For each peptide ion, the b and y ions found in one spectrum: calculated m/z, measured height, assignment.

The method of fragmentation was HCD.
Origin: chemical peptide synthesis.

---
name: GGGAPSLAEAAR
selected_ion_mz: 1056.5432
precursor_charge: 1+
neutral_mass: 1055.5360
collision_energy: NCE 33
peak_mz: [172.072, 175.119, 243.109, 246.156, 317.193, 340.162, 427.194, 446.236, 517.273, 540.278, 611.315, 630.357, 717.389, 740.357, 811.394, 814.442, 882.432, 885.479, 942.500, 999.522]
int: [46, 999, 172, 149, 884, 110, 111, 118, 136, 199, 204, 132, 30, 136, 134, 259, 90, 103, 82, 28]
ann: ["b3", "y1", "b4", "y2", "y3", "b5", "b6", "y4", "y5", "b7", "b8", "y6", "y7", "b9", "b10", "y8", "b11", "y9", "y10", "y11"]

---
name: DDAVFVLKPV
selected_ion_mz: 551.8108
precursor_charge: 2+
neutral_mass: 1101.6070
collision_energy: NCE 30
peak_mz: [118.086, 215.139, 231.061, 302.098, 343.234, 351.731, 401.167, 456.318, 493.271, 548.235, 555.386, 647.304, 702.455, 760.388, 801.523, 985.535]
int: [401, 970, 456, 999, 287, 35, 302, 140, 43, 167, 185, 168, 664, 87, 77, 89]
ann: ["y1", "y2", "b2", "b3", "y3", "y6²⁺", "b4", "y4", "b9²⁺", "b5", "y5", "b6", "y6", "b7", "y7", "b9"]

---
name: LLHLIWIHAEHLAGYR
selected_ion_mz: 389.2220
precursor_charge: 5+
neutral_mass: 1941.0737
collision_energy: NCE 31
peak_mz: [175.119, 227.175, 290.166, 338.182, 351.846, 358.696, 364.234, 395.204, 451.567, 458.735, 466.241, 477.318, 527.265, 579.325, 583.807, 613.856, 676.847, 716.384, 733.389, 776.482, 845.426, 916.464, 1053.522]
int: [204, 36, 20, 46, 100, 140, 405, 581, 27, 119, 999, 114, 653, 262, 148, 34, 177, 117, 29, 81, 145, 209, 68]
ann: ["y1", "b2", "y5²⁺", "y2", "y9³⁺", "y6²⁺", "b3", "y3", "y11³⁺", "y8²⁺", "y4", "b4", "y9²⁺", "y5", "y10²⁺", "b10²⁺", "y11²⁺", "y6", "y12²⁺", "b6", "y7", "y8", "y9"]

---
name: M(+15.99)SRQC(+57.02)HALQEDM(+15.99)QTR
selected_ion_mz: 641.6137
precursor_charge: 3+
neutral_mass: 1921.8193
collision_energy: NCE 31
peak_mz: [175.119, 276.167, 404.225, 408.666, 444.184, 462.198, 500.726, 518.740, 519.234, 551.261, 564.755, 629.277, 666.288, 679.265, 686.790, 795.330, 816.324, 824.337, 887.361, 923.389, 1000.445, 1036.473, 1107.510]
int: [77, 37, 49, 835, 999, 27, 285, 21, 42, 178, 178, 123, 128, 163, 123, 249, 148, 22, 64, 341, 57, 245, 86]
ann: ["y1", "y2", "y3", "b6²⁺", "b7²⁺", "y7²⁺", "b8²⁺", "y8²⁺", "b4", "y4", "b9²⁺", "b10²⁺", "y5", "b5", "b11²⁺", "y6", "b6", "b13²⁺", "b7", "y7", "b8", "y8", "y9"]